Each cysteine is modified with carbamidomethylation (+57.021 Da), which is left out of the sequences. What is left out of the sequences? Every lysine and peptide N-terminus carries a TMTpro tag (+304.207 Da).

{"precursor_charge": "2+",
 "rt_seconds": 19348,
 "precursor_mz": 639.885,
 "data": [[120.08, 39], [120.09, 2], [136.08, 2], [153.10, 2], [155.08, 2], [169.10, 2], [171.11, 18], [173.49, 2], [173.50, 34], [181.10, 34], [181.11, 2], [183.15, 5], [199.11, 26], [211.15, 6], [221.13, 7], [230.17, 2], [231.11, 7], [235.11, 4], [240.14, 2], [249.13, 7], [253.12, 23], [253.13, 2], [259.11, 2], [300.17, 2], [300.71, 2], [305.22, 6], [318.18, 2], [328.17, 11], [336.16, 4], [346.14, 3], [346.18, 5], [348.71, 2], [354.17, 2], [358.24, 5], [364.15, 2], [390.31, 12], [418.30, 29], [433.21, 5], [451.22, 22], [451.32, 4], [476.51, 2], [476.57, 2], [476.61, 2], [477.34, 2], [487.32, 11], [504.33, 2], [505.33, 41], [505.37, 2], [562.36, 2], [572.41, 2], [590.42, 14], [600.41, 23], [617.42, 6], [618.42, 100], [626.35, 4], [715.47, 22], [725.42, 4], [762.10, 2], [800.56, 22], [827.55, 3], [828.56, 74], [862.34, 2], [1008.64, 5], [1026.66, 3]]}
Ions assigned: 253.12 (y2), 354.17 (y3), 451.22 (y4), 418.30 (b1), 505.33 (b2), 618.42 (b3), 715.47 (b4), 828.56 (b5), 1026.66 (b7), 235.11 (y2-H2O), 336.16 (y3-H2O), 433.21 (y4-H2O), 487.32 (b2-H2O), 600.41 (b3-H2O), 1008.64 (b7-H2O), 390.31 (a1), 477.34 (a2), 590.42 (a3), 800.56 (a5), 171.11 (PT-CO internal), 181.10 (PT-H2O internal), 183.15 (LP-CO internal), 199.11 (PT internal), 211.15 (LP internal), 221.13 (TF-CO internal), 231.11 (TF-H2O internal), 249.13 (TF internal), 328.17 (PTF-H2O internal), 346.18 (PTF internal), 120.08 (immonium F), 305.22 (tag ion)
Best candidate: ISLPLPTFS
Reliability: very high, 99%
Close rivals: nothing close
Elemental formula: C55[13C]7H100N10[15N]2O16
Calculated mass: 1277.7556 Da
Share of listed intensity explained: 84%
Neutral mass: 1277.755 Da
Specificity: one end was not made by the enzyme

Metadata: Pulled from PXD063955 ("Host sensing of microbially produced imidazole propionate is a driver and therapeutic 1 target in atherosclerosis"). In terms of species, the sample is from Mus musculus. The enzyme used for digestion was trypsin. Fragmentation by HCD; spectra measured on Orbitrap Fusion.